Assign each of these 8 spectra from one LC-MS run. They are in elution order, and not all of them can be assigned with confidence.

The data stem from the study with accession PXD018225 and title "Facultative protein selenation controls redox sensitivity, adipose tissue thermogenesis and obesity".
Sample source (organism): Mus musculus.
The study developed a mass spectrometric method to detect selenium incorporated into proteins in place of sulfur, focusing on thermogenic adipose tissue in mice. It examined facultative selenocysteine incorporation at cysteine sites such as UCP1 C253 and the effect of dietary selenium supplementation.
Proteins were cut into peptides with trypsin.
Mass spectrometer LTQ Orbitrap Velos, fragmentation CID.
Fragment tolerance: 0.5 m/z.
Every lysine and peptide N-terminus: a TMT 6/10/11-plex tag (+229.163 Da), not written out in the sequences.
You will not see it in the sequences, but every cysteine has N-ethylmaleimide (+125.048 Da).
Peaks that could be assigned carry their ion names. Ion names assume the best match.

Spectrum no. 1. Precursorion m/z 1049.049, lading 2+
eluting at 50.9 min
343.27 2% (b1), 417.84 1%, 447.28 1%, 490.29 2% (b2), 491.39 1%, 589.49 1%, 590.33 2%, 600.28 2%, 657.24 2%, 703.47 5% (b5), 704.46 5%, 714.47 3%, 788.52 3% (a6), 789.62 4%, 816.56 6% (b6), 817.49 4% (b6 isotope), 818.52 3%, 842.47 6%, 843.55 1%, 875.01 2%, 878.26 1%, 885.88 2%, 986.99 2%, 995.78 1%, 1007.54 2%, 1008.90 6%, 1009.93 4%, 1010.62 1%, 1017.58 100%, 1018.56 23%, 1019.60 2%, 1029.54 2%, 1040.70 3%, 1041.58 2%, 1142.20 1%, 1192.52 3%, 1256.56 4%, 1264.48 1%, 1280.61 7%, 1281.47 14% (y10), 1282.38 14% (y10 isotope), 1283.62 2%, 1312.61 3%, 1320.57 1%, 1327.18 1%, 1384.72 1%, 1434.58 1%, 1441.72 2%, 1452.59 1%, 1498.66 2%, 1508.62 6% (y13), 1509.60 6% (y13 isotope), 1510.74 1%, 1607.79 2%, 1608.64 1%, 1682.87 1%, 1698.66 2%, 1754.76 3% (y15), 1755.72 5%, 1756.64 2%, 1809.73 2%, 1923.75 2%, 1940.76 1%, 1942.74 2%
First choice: IFVGGIPHN[Deamidated]CGETELR (prob. 75%)

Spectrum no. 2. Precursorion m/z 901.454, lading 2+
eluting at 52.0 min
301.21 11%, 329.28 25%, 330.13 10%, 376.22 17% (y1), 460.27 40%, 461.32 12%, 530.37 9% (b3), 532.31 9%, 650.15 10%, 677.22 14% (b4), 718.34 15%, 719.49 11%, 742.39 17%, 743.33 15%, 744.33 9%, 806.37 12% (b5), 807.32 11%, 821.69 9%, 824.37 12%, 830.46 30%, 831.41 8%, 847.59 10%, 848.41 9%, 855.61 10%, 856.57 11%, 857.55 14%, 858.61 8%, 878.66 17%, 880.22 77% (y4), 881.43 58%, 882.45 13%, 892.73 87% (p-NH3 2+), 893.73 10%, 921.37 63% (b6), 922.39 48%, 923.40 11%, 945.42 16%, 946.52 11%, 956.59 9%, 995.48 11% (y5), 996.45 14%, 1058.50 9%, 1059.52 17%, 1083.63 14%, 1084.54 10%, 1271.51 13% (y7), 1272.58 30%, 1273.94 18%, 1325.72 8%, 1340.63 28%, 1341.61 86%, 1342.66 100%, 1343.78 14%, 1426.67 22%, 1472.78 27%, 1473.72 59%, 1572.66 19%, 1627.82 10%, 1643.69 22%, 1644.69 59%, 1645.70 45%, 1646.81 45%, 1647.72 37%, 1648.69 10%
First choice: GNEFEDYCLK with an M+1 precursor (prob. 99%)

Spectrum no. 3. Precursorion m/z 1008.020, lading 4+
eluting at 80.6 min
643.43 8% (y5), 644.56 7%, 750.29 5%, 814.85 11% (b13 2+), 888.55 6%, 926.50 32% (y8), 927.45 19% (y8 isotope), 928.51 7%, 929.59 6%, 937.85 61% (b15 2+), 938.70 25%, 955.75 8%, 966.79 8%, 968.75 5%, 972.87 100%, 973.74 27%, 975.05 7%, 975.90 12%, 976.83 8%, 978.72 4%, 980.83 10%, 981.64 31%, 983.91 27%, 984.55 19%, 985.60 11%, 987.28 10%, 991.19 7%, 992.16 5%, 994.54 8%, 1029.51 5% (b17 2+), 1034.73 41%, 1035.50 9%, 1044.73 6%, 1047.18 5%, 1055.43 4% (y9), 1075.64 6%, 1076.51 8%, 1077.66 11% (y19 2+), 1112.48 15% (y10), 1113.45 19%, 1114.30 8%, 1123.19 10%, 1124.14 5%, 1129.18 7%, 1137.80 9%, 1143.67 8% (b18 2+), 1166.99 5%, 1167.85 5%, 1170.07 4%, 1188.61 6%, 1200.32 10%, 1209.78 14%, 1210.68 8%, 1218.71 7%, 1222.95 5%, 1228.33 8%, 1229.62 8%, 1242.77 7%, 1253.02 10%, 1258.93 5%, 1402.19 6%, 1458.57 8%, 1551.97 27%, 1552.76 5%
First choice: SATVKPGTVGAAEFVSPCETGDNIGEPSVLEEPR with an M+2 precursor (prob. 75%) or SATVKPGTVGAAEFVSPCETGDN[Deamidated]IGEPSVLEEPR with an M+1 precursor (prob. 15%)
A deamidated peptide is hard to tell from a heavier isotope of the unmodified one.

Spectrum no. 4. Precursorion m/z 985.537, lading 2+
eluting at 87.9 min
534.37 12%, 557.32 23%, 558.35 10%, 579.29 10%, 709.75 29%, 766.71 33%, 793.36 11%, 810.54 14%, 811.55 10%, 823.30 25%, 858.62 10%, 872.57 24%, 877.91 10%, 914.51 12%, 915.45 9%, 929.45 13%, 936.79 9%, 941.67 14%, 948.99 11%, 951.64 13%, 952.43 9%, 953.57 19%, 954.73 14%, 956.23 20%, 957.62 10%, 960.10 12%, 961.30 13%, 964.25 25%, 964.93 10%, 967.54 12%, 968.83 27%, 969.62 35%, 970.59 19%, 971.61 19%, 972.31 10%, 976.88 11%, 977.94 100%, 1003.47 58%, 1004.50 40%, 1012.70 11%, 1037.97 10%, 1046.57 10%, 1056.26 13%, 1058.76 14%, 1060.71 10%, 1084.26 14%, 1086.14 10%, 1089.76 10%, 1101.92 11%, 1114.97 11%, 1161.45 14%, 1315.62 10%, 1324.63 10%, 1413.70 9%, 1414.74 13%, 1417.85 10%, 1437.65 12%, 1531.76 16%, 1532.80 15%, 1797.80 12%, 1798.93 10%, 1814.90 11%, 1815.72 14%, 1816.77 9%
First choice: unassigned

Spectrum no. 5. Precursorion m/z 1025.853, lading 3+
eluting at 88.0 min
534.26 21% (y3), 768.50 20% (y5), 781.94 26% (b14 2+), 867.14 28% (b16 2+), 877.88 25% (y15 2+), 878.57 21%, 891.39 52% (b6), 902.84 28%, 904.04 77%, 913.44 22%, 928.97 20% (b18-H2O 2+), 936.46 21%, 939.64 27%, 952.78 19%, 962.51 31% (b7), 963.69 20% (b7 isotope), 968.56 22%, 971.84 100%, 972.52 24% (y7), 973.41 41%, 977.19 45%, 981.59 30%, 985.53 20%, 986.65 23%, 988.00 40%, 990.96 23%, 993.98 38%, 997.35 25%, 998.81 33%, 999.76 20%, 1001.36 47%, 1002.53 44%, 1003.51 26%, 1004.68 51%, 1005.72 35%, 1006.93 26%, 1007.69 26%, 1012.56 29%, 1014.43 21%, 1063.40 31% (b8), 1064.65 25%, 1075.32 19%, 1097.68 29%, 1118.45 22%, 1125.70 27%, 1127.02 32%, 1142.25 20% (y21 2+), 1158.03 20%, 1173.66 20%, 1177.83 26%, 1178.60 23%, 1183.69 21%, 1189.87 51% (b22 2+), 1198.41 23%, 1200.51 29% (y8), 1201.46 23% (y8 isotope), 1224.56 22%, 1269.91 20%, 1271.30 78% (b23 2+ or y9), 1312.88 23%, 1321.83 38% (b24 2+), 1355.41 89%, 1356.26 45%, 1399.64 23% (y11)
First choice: QAFTDVATGSLGQGLGAACGM[Oxidation]AYTGK with an M+1 precursor (prob. 90%)

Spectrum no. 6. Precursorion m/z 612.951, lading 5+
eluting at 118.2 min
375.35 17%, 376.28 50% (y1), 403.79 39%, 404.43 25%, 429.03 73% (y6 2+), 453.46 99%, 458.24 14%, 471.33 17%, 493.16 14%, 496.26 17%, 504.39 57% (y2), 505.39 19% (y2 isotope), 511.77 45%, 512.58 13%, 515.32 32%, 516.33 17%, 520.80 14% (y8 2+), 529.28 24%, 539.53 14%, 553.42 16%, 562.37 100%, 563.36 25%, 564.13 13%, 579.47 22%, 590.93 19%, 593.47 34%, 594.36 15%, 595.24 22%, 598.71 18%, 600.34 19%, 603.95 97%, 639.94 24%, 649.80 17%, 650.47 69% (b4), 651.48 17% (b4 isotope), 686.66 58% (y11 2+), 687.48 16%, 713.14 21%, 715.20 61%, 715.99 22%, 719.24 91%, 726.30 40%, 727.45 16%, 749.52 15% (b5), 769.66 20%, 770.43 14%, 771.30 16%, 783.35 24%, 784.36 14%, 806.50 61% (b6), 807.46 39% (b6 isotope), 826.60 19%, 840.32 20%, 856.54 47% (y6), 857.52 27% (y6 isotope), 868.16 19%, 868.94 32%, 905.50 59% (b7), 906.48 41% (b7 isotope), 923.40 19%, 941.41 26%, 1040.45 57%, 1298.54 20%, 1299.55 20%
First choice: SYAVVGVPPDVM[Oxidation]GIGPAYAIPAALQK with an M+2 precursor (prob. 65%) or SYAVVGVP[Oxidation]PDVMGIGPAYAIPAALQK with an M+2 precursor (prob. 10%) or SYAVVGVPP[Oxidation]DVMGIGPAYAIPAALQK with an M+2 precursor (prob. 10%)
The fragments leave the site open.

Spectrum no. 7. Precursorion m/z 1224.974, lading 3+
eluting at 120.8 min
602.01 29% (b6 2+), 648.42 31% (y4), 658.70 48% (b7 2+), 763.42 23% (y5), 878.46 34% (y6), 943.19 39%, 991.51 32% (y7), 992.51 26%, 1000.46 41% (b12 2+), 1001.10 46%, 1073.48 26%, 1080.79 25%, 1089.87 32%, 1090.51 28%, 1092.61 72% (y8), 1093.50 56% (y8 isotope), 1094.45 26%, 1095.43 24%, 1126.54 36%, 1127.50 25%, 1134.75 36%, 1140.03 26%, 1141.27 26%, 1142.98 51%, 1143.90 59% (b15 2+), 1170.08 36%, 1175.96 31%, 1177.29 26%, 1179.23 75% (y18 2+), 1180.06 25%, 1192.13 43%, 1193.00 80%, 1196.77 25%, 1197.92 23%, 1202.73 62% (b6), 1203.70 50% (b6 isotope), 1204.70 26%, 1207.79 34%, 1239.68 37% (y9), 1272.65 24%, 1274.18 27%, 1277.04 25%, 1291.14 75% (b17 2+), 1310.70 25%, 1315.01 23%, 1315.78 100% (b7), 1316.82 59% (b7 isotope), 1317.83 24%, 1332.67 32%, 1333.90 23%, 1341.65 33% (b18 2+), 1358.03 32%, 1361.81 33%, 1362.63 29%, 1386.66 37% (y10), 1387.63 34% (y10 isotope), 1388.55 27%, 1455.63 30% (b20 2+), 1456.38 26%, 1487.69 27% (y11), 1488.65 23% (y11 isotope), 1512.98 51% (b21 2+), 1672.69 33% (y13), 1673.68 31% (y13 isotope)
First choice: IKNFQILPCEDDGQTFFTLDDGNTK with an M+1 precursor (prob. 55%) or IKN[Deamidated]FQILPCEDDGQTFFTLDDGNTK (prob. 25%) or IKNFQ[Deamidated]ILPCEDDGQTFFTLDDGNTK (prob. 5%) or IKNFQILPCEDDGQ[Deamidated]TFFTLDDGNTK (prob. 5%)
A deamidated peptide is hard to tell from a heavier isotope of the unmodified one.

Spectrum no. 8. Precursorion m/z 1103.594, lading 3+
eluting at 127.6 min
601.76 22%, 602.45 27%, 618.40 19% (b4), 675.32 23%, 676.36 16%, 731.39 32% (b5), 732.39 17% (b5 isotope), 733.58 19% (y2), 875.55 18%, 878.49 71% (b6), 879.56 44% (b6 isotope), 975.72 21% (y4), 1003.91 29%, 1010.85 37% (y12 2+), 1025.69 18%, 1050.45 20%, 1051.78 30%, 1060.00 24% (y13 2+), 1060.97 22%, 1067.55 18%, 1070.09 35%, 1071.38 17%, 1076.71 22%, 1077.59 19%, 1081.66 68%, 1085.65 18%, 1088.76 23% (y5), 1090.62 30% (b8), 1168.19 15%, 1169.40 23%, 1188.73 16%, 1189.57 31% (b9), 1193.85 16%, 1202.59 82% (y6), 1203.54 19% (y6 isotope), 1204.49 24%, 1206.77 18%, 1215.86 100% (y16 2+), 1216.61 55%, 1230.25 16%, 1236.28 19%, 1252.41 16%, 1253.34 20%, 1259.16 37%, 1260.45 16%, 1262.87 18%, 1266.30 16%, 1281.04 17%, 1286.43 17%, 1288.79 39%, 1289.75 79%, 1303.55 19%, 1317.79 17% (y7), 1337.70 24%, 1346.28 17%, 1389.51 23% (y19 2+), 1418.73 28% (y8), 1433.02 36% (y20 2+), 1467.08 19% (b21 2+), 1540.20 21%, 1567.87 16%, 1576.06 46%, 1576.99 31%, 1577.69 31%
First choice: DVSSLFPDVVNCMQTDNLELKK with an M+1 precursor (prob. 80%) or DVSSLFPDVVNCMQ[Deamidated]TDNLELKK (prob. 5%)
A deamidated peptide is hard to tell from a heavier isotope of the unmodified one.